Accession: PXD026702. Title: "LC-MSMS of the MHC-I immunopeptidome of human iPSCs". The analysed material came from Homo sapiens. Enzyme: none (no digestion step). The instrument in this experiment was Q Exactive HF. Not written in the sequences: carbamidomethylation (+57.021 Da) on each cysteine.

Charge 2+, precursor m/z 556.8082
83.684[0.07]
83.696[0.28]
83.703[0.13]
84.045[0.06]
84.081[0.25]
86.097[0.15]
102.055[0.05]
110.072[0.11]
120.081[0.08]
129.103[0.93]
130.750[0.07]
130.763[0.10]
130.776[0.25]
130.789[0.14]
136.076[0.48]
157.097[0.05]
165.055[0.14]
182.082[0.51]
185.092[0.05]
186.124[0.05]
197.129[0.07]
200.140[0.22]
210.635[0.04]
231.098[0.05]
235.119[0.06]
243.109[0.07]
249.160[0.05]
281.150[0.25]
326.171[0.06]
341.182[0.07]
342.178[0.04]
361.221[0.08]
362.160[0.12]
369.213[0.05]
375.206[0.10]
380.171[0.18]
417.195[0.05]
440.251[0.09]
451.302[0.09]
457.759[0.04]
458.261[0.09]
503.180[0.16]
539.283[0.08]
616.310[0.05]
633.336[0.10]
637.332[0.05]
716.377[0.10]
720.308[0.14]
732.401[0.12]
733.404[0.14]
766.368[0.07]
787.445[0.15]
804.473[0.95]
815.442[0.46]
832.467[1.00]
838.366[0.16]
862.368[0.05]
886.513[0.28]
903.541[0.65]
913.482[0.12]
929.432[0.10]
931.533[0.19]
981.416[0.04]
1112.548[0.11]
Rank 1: AKYKNQVVY
Confidence in the match: firm
Not ruled out: none found
PTMs: none | Precursor error: -0.7 ppm | Share of listed intensity explained: 49% | Cleavages seen: 4 of 8 | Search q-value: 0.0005 | Protein match: Integrator complex subunit 10 (INTS10, Q9NVR2) | Location: 304-312 | Observed mass: 1111.602 Da | Order taken from the database: A1-K2, Y3-Q6
Fragment annotation: 832.47 = b7 | 804.47 = a7 | 903.54 = a8 | 182.08 = y1 | 136.08 = immonium Y | 815.44 = b7-17 | 84.08 = immonium K-17 | 281.15 = y2 | 200.14 = b2 | 931.53 = b8 | 733.40 = b6 | 913.48 = y7 | 716.38 = b6-17 | 84.05 = immonium Q-17 | 457.76 = b8-17^2 | 342.18 = int(NQV)